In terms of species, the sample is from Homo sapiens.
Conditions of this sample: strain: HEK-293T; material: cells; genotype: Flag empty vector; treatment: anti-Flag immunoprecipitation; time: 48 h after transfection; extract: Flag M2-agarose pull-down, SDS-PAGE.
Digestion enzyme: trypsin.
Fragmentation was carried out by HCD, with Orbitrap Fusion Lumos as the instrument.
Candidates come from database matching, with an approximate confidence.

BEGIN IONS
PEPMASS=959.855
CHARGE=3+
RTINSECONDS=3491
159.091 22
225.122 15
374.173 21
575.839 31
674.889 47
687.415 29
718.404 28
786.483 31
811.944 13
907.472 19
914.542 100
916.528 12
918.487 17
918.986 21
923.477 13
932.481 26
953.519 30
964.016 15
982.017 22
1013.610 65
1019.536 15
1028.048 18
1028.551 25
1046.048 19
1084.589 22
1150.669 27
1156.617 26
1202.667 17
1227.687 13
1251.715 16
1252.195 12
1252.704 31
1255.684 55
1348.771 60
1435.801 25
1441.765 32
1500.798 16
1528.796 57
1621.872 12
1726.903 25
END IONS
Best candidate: (+57.02)-SLMVSAGRGLGAVWSPTHVQVTVLQAR - unlikely, 15%; SLM(+57.02)VSAGRGLGAVWSPTHVQVTVLQAR - unlikely, 10%
Ion assignments (best match): y6+ = 687.415 | y7+ = 786.483 | y8+ = 914.542 | y9+ = 1013.610 | y10+ = 1150.669 | y10++ = 575.839 | y11+ = 1251.715 | y12+ = 1348.771 | y12++ = 674.889 | y13+ = 1435.801 | y13++ = 718.404 | y14+ = 1621.872 | imm. W = 159.091